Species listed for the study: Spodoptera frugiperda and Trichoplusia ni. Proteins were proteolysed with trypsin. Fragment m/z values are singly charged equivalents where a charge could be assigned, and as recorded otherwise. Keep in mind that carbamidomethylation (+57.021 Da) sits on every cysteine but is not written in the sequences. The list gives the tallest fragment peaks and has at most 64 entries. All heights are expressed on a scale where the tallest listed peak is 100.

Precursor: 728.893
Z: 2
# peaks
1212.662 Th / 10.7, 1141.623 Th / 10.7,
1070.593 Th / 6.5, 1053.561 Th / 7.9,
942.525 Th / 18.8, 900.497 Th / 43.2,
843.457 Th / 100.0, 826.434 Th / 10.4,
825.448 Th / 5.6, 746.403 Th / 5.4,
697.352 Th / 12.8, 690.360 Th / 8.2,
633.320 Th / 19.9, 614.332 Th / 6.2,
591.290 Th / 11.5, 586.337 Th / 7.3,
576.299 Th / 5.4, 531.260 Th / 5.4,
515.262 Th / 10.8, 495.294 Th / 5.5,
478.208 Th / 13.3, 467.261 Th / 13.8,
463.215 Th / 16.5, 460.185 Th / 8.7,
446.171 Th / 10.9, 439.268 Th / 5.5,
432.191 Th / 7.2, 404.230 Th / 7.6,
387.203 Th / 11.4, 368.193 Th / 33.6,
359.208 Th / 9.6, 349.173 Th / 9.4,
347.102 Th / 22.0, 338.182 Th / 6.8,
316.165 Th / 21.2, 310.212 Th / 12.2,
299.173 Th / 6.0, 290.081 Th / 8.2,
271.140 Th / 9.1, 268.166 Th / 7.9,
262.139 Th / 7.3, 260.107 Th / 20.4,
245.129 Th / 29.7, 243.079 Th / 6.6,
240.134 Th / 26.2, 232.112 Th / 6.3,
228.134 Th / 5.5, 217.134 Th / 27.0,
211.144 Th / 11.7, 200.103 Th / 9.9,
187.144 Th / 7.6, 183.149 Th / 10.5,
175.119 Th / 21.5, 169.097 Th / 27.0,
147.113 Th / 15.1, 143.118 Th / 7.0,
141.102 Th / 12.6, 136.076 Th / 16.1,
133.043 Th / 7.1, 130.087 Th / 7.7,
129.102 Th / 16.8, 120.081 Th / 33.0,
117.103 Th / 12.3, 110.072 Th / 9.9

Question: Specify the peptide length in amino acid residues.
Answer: 14 residues long.

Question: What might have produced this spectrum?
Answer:
1. FPAAQVPLGLNSDK (firm)

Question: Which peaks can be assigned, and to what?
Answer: 843.457 y8, 368.193 internal-PAAQ, 120.081 Imm-F, 245.129 b2, 217.134 a2, 169.097 internal-PA, 240.134 internal-PAA, 316.165 b3, 633.320 y6, 942.525 y9, 129.102 y1-H2O, 463.215 y4, 147.113 y1, 467.261 internal-PAAQV, 141.102 internal-PA-CO, 310.212 internal-VPL, 211.144 internal-PL, 387.203 b4, 515.262 b5, 1212.662 y12, 1141.623 y11, 183.149 internal-PL-CO, 826.434 y8-NH3, 200.103 internal-AQ, 359.208 a4, 349.173 y3, 271.140 internal-AAQ, 268.166 internal-PLG, 1053.561 y10-NH3, 130.087 y1-NH3, 586.337 a6, 262.139 y2, 1070.593 y10, 614.332 b6, 299.173 internal-AQV, 825.448 y8-H2O, 228.134 internal-QV, 495.294 internal-PLGLN, 746.403 y7, 576.299 y5

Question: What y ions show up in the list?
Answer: y1, y2, y3, y4, y5, y6, y7, y8, y9, y10, y11 and y12.

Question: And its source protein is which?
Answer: Fatty-acid amide hydrolase 2-A-like isoform X1 (LOC118271758, A0A9R0DMT4, Spodoptera frugiperda), residues 496 to 509; it is shared, with other genes numbering 1.

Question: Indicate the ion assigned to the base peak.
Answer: The annotation at m/z 843.457 is y8, which stands for the last 8 residues (PLGLNSDK), charge 1+.